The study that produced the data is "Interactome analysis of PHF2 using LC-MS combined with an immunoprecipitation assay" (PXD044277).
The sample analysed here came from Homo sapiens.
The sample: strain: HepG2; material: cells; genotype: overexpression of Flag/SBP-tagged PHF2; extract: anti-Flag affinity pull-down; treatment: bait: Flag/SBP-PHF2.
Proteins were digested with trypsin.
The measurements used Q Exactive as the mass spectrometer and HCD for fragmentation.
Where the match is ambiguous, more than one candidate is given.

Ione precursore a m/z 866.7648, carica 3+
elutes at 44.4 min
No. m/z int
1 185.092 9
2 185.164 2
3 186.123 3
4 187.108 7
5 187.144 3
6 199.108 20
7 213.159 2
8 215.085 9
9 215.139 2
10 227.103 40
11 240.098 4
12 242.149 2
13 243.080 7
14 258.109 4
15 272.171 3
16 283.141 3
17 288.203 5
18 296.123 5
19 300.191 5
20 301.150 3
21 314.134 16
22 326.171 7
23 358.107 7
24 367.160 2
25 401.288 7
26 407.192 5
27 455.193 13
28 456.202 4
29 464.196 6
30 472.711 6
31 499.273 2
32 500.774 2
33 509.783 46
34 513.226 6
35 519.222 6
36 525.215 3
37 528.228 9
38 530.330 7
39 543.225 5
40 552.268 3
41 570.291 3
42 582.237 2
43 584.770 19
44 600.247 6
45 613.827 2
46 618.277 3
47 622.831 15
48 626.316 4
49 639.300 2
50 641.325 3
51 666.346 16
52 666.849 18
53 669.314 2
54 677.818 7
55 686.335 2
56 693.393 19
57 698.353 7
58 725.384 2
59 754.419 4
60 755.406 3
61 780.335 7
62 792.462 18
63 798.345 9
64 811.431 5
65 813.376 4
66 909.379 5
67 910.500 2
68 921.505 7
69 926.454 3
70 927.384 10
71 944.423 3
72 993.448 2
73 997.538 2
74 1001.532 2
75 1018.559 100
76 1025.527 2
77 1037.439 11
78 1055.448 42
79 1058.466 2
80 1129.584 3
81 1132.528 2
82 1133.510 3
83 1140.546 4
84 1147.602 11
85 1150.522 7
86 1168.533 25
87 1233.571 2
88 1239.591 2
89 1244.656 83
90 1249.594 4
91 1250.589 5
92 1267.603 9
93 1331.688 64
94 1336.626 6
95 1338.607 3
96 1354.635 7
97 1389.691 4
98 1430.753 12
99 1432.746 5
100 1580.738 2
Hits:
1. C[+39.9949]VDGKGPTEQLVSPEPEVYEILR: 75%
Neutral mass: 2597.273 Da
Fragment matches: 288.203 is y2; 401.288 is y3; 530.330 is y4; 693.393 is y5; 792.462 is y6; 921.505 is y7; 1018.559 is y8; 509.783 is y8^2; 1147.602 is y9; 1244.656 is y10; 622.831 is y10^2; 1331.688 is y11; 666.346 is y11^2; 1430.753 is y12; 243.080 is b2; 358.107 is b3; 543.225 is b5; 600.247 is b6; 798.345 is b8; 927.384 is b9; 464.196 is b9^2; 1055.448 is b10; 528.228 is b10^2; 1168.533 is b11; 584.770 is b11^2; 1267.603 is b12; 1354.635 is b13; 677.818 is b13^2; 1580.738 is b15; 1001.532 is y8-17; 500.774 is y8-18^2; 1129.584 is y9-18; 613.827 is y10-18^2; 525.215 is b5-18; 582.237 is b6-18; 780.335 is b8-18; 909.379 is b9-18; 455.193 is b9-18^2; 1037.439 is b10-18; 519.222 is b10-18^2; 1150.522 is b11-18; 1249.594 is b12-18; 1336.626 is b13-18; 215.085 is a2; 185.092 is internal SP; 185.164 is internal LV-28; 186.123 is internal GK; 187.108 is internal VS; 199.108 is internal PT; 213.159 is internal LV; 227.103 is internal PE; 240.098 is internal EQ-18; 242.149 is internal QL; 258.109 is internal EQ; 296.123 is internal SPE-18; 300.191 is internal LVS; 301.150 is internal DGK; 314.134 is internal SPE; 326.171 is internal PEV; 552.268 is internal PEPEV; 618.277 is internal PEVYE; 666.849 is y11^2 13C; 1250.589 is b12-18 13C